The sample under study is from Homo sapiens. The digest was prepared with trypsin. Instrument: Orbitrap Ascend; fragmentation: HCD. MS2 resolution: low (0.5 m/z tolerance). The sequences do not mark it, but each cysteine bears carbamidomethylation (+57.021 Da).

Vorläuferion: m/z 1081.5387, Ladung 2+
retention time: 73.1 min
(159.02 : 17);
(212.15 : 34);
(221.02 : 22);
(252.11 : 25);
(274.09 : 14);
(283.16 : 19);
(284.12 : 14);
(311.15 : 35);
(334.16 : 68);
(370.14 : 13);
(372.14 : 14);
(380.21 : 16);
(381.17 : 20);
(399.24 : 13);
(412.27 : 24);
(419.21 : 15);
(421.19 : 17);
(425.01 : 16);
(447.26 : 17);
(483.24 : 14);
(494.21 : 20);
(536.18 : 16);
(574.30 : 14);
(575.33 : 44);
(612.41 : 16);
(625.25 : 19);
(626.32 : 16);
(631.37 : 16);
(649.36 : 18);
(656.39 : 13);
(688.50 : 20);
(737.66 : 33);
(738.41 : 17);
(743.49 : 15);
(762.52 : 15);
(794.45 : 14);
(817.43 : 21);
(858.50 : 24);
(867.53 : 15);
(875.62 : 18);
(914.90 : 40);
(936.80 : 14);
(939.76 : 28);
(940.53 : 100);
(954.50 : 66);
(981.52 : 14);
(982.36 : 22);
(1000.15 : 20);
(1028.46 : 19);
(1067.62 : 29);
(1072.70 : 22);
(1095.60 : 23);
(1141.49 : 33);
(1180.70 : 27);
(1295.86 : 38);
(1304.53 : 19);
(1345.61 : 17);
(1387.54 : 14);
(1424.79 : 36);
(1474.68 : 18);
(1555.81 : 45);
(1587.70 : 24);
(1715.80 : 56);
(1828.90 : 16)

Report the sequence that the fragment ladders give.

For the precursor at m/z 1081.5387 in charge state 2+, the neutral mass is 2161.063 Da.

The y ions, taken from the C-terminus, build up from water plus a proton (19.018):
y ion 212.15: +193.13 = a gap, left open
y ion 311.15: +99.00 = V
y ion 412.27: +101.12 = T
y ion 575.33: +163.06 = Y
y ion 688.50: +113.17 = L/I
y ion 817.43: +128.93 = E
y ion 954.50: +137.07 = H
y ion 1067.62: +113.12 = L/I
y ion 1180.70: +113.08 = L/I
y ion 1295.86: +115.16 = D
y ion 1424.79: +128.93 = E
y ion 1555.81: +131.02 = M
y ion 1715.80: +159.99 = C(+57.02)
y ion 1828.90: +113.10 = L/I
Whole peptide (MH+) minus the last y ion: 333.17 = tentatively F + W, or M(+15.99) + W, order unknown

b ladder from the N-terminus, baseline proton = 1.007:
b2 221.02: +220.01 = tentatively G + Y, order unknown
b3 334.16: +113.14 = L/I
b4 447.26: +113.10 = L/I
b6 738.41: +291.15 = tentatively C(+57.02) + M, or K/Q + Y, order unknown
b8 982.36: +243.95 = tentatively D + E, or F + P, or L/I + M, or M(+15.99) + P, order unknown
b9 1095.60: +113.24 = L/I
b11 1345.61: +250.01 = tentatively H + L/I, or S + Y, order unknown
b12 1474.68: +129.07 = E
b13 1587.70: +113.02 = L/I

These singly charged ions give only part of the sequence: <gap 220.01>LLCMEDLLHELYTV<gap 193.13>. L = Leu or Ile.

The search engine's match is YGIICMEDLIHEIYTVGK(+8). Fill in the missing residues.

220.01: YG, 220.085 by calculation
193.13: GK(+8), 193.131 by calculation
Calculated mass 2161.068 Da; observed 2161.063 Da.

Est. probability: 99%
Marked peaks: 212.15 -> y2 | 311.15 -> y3 | 412.27 -> y4 | 575.33 -> y5 | 688.50 -> y6 | 817.43 -> y7 | 954.50 -> y8 | 1067.62 -> y9 | 1180.70 -> y10 | 1295.86 -> y11 | 1424.79 -> y12 | 1555.81 -> y13 | 1715.80 -> y14 | 858.50 -> y14++ | 1828.90 -> y15 | 914.90 -> y15++ | 1000.15 -> y17++ | 221.02 -> b2 | 334.16 -> b3 | 447.26 -> b4 | 738.41 -> b6 | 982.36 -> b8 | 1095.60 -> b9 | 1345.61 -> b11 | 1474.68 -> b12 | 1587.70 -> b13 | 794.45 -> b13++ | 419.21 -> a4 | 1072.70 -> p-H2O++